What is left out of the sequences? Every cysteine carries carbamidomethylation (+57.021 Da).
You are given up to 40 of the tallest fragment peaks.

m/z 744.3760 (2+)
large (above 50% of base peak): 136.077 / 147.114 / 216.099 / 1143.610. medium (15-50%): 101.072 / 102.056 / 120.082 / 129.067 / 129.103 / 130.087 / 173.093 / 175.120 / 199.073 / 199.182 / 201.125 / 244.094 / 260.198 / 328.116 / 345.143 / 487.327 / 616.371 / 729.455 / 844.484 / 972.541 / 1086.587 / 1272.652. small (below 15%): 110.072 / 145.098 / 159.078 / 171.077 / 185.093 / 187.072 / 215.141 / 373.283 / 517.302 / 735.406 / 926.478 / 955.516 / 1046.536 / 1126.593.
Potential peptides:
1. TNQ(deam)GNQDLENLIK	confident, 99%
Chemical formula: C61H102N18O25
Monoisotopic mass: 1486.7264 Da
Mass error: +7.5 ppm
Intensity explained: 68%
Source protein: Sciellin (SCEL, O95171)
Observed mass: 1486.737 Da
Residues the ladder does not order: T1-N2
Peaks accounted for: imm. Q (101.07), imm. E (102.06), y1-H2O (129.10), y1-NH3 (130.09), y1 (147.11), internal Q(deam)G-CO (159.08), internal Q(deam)G (187.07), b2-NH3 (199.07), b2 (216.10), internal NQ(deam) (244.09), y2 (260.20), b3-NH3 (328.12), b3 (345.14), y3 (373.28), y4 (487.33), y5 (616.37), y6 (729.46), y7 (844.48), y8-NH3 (955.52), y8 (972.54), y9 (1086.59), y10 (1143.61), y11 (1272.65)

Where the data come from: The sample originates from Homo sapiens. Conditions of this sample: material: saliva; clinical group: healthy; fraction: 3. Digestion protease: trypsin. Ion dissociation was performed by HCD.